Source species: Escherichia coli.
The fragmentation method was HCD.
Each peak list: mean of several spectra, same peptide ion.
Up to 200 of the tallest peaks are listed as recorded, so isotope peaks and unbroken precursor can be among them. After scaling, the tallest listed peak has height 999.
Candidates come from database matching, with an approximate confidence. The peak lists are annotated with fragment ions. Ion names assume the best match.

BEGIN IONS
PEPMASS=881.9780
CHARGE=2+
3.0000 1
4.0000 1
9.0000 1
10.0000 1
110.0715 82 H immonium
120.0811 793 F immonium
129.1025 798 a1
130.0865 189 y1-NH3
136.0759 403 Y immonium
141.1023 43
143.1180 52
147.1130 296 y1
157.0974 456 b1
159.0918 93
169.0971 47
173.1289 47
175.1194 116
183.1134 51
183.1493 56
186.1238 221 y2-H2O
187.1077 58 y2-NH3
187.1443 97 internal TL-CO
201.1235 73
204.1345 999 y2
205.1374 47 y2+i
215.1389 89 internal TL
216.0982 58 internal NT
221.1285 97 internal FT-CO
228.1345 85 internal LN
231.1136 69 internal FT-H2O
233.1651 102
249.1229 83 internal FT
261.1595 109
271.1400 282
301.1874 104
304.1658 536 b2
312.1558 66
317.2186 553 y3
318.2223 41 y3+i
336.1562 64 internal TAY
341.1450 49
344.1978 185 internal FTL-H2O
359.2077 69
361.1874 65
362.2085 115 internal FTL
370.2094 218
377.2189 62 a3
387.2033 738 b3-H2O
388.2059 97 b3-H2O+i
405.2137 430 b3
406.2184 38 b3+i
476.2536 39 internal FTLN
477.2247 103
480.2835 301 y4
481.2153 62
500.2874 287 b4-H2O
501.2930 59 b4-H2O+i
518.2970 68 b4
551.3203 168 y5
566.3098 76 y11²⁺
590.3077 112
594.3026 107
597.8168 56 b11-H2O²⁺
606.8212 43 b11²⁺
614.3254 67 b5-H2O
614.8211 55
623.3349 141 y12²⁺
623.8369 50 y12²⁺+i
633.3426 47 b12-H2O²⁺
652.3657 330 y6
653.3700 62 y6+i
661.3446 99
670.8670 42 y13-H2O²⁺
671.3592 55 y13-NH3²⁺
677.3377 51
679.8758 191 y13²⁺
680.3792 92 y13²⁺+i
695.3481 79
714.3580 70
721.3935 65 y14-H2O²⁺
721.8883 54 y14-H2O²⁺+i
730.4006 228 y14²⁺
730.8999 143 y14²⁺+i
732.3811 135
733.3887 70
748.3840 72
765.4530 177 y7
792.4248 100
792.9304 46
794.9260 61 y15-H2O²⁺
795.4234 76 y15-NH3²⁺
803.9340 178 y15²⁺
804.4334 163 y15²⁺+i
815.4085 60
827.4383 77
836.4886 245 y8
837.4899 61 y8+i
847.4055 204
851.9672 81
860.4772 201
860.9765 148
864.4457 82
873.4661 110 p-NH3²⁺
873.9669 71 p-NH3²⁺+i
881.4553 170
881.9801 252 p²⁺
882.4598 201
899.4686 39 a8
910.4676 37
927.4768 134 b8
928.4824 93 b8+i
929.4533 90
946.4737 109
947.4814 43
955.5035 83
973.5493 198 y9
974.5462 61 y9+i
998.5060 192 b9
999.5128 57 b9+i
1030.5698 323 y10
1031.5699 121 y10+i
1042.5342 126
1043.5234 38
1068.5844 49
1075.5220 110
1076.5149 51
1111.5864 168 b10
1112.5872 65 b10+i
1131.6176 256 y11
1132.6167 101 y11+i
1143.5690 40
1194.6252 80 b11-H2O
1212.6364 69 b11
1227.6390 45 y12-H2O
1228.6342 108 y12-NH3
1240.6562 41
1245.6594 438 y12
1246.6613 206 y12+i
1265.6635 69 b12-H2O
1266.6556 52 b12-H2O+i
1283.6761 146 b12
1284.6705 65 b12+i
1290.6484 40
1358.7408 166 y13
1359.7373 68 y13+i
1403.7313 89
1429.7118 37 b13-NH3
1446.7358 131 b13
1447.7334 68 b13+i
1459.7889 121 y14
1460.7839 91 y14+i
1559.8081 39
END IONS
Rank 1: [+43.0058]-LFTLNTGHAITAYLGK
Estimated confidence: near certain
Also possible: none
Modified residues: carbamylation on the N-terminus | Elemental formula: C81H127N21O23 | Protein: Mannitol-1-phosphate 5-dehydrogenase (mtlD, P09424) | Taxon: Escherichia coli | Stretches of unproven order: none